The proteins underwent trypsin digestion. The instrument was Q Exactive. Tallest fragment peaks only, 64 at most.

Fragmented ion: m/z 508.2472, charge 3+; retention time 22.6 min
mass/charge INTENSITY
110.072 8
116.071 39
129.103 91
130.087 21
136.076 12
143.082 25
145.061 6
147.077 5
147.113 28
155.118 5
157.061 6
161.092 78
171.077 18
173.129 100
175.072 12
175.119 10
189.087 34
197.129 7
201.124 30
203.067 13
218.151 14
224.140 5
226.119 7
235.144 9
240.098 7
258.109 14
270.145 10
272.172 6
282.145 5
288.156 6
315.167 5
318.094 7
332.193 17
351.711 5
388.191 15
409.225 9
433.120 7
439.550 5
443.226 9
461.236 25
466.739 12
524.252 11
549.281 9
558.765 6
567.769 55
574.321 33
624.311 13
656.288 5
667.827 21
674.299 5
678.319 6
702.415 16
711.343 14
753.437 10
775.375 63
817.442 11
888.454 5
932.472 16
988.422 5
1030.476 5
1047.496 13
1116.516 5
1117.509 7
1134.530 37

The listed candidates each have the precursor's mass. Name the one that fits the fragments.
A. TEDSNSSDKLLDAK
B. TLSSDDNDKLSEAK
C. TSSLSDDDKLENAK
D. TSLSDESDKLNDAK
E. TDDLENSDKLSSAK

Answer: C

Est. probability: 0.99
Fragment matches:
147.11 y1
218.15 y2
332.19 y3
461.24 y4
574.32 y5
702.42 y6
351.71 y6^2+
817.44 y7
409.23 y7^2+
932.47 y8
466.74 y8^2+
1047.50 y9
524.25 y9^2+
1134.53 y10
567.77 y10^2+
624.31 y11^2+
667.83 y12^2+
711.34 y13^2+
189.09 b2
129.10 y1-H2O
130.09 y1-NH3
201.12 y2-NH3
315.17 y3-NH3
443.23 y4-H2O
1030.48 y9-NH3
1116.52 y10-H2O
1117.51 y10-NH3
558.77 y10-H2O^2+
171.08 b2-H2O
258.11 b3-H2O
161.09 a2
147.08 int SS-CO
157.06 int SS-H2O
175.07 int SS
203.07 int SD
270.15 int SSL-H2O
288.16 int SSL
318.09 int SDD
433.12 int SDDD